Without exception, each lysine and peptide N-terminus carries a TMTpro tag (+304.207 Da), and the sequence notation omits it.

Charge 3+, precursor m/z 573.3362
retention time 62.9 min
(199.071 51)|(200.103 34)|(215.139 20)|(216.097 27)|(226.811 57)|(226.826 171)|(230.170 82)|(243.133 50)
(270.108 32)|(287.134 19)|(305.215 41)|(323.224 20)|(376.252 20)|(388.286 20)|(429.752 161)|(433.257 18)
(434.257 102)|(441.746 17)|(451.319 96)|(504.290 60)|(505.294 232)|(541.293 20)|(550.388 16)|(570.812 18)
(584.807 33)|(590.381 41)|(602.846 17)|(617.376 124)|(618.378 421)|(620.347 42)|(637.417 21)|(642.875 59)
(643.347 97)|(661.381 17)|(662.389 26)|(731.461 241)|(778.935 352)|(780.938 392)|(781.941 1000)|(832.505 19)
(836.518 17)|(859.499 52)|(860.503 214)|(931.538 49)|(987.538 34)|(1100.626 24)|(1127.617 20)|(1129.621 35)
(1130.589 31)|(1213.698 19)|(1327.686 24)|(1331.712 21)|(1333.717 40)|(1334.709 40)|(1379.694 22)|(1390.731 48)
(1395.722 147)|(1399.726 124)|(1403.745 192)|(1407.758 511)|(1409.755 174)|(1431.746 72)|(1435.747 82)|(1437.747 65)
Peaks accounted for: no ion series assigned
Call: no peptide assigned
Measured neutral mass: 1716.987 Da

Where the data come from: Proteins were cut into peptides with trypsin. The data come from Orbitrap Fusion Lumos.